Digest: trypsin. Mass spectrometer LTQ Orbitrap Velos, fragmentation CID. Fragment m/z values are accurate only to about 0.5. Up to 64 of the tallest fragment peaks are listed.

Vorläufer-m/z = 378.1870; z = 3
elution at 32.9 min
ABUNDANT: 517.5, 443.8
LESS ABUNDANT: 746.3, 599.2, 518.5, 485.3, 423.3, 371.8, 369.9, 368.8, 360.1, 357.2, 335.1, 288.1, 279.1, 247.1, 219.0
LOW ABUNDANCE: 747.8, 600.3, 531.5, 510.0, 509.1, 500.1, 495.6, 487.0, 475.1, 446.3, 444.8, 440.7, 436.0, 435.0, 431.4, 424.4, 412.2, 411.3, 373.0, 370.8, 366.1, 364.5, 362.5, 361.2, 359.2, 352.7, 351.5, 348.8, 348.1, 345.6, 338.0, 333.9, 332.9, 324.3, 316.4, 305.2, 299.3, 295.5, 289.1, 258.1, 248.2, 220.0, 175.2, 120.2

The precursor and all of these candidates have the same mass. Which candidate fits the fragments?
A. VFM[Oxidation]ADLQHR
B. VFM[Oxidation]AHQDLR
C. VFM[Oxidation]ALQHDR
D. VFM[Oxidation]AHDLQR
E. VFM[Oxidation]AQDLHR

Candidate B.

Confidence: 99%
Ions assigned: 288.1 [y2], 369.9 [y6²⁺], 443.8 [y7²⁺], 517.5 [y8²⁺], 247.1 [b2], 423.3 [b7²⁺], 219.0 [a2], 120.2 [F immonium]